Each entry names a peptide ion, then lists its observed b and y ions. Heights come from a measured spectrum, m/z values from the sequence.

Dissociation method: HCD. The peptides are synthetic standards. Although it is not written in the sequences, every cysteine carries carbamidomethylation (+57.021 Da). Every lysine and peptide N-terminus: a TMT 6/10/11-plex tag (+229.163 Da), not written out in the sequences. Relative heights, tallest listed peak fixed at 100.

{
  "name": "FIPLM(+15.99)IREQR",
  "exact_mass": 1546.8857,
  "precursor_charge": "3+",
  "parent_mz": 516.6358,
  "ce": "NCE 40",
  "mz": [175.119, 294.664, 303.178, 351.206, 377.239, 432.220, 490.323, 529.792, 587.375, 700.460, 847.495, 1171.662],
  "ab": [22, 1, 35, 8, 42, 9, 100, 1, 3, 15, 1, 2],
  "ion": ["y1", "y4 2+", "y2", "y5 2+", "b1", "y3", "b2", "y8 2+", "b3", "b4", "b5", "y9"]
}

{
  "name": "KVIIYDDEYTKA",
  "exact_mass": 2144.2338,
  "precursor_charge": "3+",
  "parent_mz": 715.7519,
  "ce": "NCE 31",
  "mz": [294.218, 343.752, 400.294, 447.313, 456.836, 538.368, 548.361, 587.428, 595.881, 617.295, 653.395, 711.424, 717.916, 799.448, 799.581, 840.466, 849.971, 912.665, 955.493, 1070.520, 1190.755, 1233.584, 1346.668, 1459.752],
  "ab": [8, 27, 97, 28, 100, 46, 48, 3, 89, 2, 85, 35, 84, 20, 6, 30, 8, 8, 25, 19, 3, 22, 9, 3],
  "ion": ["b1 2+", "b2 2+", "b3 2+", "y2", "b4 2+", "b5 2+", "y3", "b1", "b6 2+", "y8 2+", "b7 2+", "y4", "b8 2+", "b9 2+", "b3", "y5", "b10 2+", "b4", "y6", "y7", "b6", "y8", "y9", "y10"]
}

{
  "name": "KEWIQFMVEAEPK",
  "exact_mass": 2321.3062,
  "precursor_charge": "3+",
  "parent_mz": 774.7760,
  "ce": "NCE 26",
  "mz": [237.168, 358.739, 376.276, 451.779, 473.328, 508.321, 572.350, 602.371, 645.884, 673.408, 710.889, 711.404, 760.939, 802.451, 825.460, 860.978, 901.519, 902.550, 925.500, 1015.634, 1032.560, 1179.628, 1290.761, 1307.687],
  "ab": [2, 3, 6, 3, 79, 11, 18, 21, 32, 24, 6, 51, 60, 33, 45, 41, 22, 7, 100, 3, 7, 6, 3, 2],
  "ion": ["y2 2+", "b2 2+", "y1", "b3 2+", "y2", "b4 2+", "b5 2+", "y3", "b6 2+", "y4", "y10 2+", "b7 2+", "b8 2+", "y5", "b9 2+", "b10 2+", "y6", "b3", "b11 2+", "b4", "y7", "y8", "b6", "y9"]
}

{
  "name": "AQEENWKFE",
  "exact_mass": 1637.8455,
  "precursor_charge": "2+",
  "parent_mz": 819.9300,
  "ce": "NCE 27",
  "mz": [301.207, 429.266, 558.308, 652.387, 672.869, 687.351, 746.403, 801.394, 838.466, 952.509, 987.473, 1081.552, 1210.594, 1338.653],
  "ab": [23, 18, 24, 21, 100, 19, 87, 20, 23, 20, 19, 29, 19, 32],
  "ion": ["b1", "b2", "b3", "y3", "b7 2+", "b4", "b8 2+", "b5", "y4", "y5", "b6", "y6", "y7", "y8"]
}

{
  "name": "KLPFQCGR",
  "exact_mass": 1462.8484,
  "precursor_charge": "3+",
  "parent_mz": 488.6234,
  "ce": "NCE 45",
  "mz": [175.119, 232.140, 294.218, 350.760, 392.171, 399.286, 472.820, 520.230, 536.850, 587.428, 667.298, 700.512, 764.351, 877.435, 944.633],
  "ab": [54, 22, 91, 100, 18, 11, 23, 21, 8, 25, 28, 7, 84, 20, 2],
  "ion": ["y1", "y2", "b1 2+", "b2 2+", "y3", "b3 2+", "b4 2+", "y4", "b5 2+", "b1", "y5", "b2", "y6", "y7", "b4"]
}

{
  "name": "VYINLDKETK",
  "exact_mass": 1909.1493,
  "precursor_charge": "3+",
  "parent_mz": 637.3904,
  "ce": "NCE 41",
  "mz": [329.239, 376.276, 477.323, 482.316, 492.302, 539.829, 596.371, 605.386, 606.366, 652.903, 653.393, 709.935, 717.424, 719.429, 767.948, 791.466, 832.513, 947.540, 963.624, 1078.651, 1191.735, 1305.778, 1418.862],
  "ab": [100, 36, 45, 78, 87, 8, 13, 39, 35, 5, 24, 13, 8, 39, 3, 37, 13, 41, 12, 10, 4, 11, 2],
  "ion": ["b1", "y1", "y2", "y4 2+", "b2", "y5 2+", "y6 2+", "b3", "y3", "b7 2+", "y7 2+", "y8 2+", "b8 2+", "b4", "b9 2+", "y9 2+", "b5", "b6", "y4", "y5", "y6", "y7", "y8"]
}

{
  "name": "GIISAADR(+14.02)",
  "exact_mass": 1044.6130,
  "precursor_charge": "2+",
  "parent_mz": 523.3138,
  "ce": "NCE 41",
  "mz": [189.135, 287.192, 304.162, 375.199, 400.276, 446.236, 513.360, 533.268, 600.392, 646.352, 671.429, 857.493],
  "ab": [100, 22, 1, 1, 22, 1, 5, 3, 4, 1, 2, 1],
  "ion": ["y1", "b1", "y2", "y3", "b2", "y4", "b3", "y5", "b4", "y6", "b5", "b7"]
}

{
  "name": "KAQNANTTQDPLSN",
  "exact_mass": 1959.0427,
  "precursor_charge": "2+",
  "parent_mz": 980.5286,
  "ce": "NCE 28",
  "mz": [430.230, 545.257, 587.428, 593.851, 644.375, 708.404, 765.917, 786.524, 814.444, 870.986, 914.502, 1085.647, 1186.694, 1287.742, 1415.801, 1530.828],
  "ab": [26, 7, 5, 3, 5, 12, 100, 3, 7, 23, 10, 4, 3, 4, 6, 10],
  "ion": ["y4", "y5", "b1", "b7 2+", "b8 2+", "b9 2+", "b10 2+", "b3", "b11 2+", "b12 2+", "b13 2+", "b6", "b7", "b8", "b9", "b10"]
}

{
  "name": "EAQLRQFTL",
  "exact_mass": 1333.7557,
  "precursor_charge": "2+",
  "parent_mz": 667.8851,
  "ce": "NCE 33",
  "mz": [132.102, 233.150, 359.213, 380.218, 414.250, 430.250, 478.280, 508.277, 551.814, 558.308, 602.338, 664.378, 671.393, 777.462, 827.494, 905.520, 976.557, 1102.621],
  "ab": [5, 40, 66, 8, 79, 26, 27, 3, 55, 63, 100, 19, 52, 14, 9, 14, 48, 5],
  "ion": ["y1", "y2", "b1", "y3", "b5 2+", "b2", "b6 2+", "y4", "b7 2+", "b3", "b8 2+", "y5", "b4", "y6", "b5", "y7", "y8", "b7"]
}

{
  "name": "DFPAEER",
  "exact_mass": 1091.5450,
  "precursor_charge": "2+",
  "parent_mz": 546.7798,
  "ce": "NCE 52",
  "mz": [175.119, 301.151, 304.162, 345.197, 433.204, 492.266, 504.241, 589.318, 601.294, 660.355, 748.362, 789.398],
  "ab": [77, 1, 42, 100, 3, 62, 4, 17, 12, 11, 17, 2],
  "ion": ["y1", "y5 2+", "y2", "b1", "y3", "b2", "y4", "b3", "y5", "b4", "y6", "b5"]
}

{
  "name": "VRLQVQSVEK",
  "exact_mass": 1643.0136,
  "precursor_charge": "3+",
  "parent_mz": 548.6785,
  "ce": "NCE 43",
  "mz": [243.174, 299.716, 329.239, 363.745, 376.276, 413.279, 477.308, 485.340, 505.318, 520.824, 570.359, 598.424, 604.387, 634.880, 658.398, 691.419, 726.482, 819.477, 825.551, 918.546, 953.609, 1040.641, 1159.688, 1268.752],
  "ab": [30, 9, 17, 42, 82, 9, 57, 11, 100, 54, 17, 33, 39, 20, 3, 64, 17, 22, 12, 8, 8, 10, 2, 6],
  "ion": ["b2 2+", "b3 2+", "b1", "b4 2+", "y1", "b5 2+", "b6 2+", "b2", "y2", "b7 2+", "b8 2+", "b3", "y3", "b9 2+", "y9 2+", "y4", "b4", "y5", "b5", "y6", "b6", "b7", "y8", "b9"]
}

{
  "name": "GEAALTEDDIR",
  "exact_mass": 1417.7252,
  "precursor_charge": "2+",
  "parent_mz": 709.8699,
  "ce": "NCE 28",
  "mz": [175.119, 287.192, 288.203, 403.230, 416.234, 487.271, 518.257, 558.308, 671.393, 772.440, 901.483, 1003.505, 1016.510, 1131.537, 1132.548],
  "ab": [8, 2, 100, 9, 5, 3, 2, 3, 4, 1, 1, 1, 3, 20, 8],
  "ion": ["y1", "b1", "y2", "y3", "b2", "b3", "y4", "b4", "b5", "b6", "b7", "y9", "b8", "b9", "y10"]
}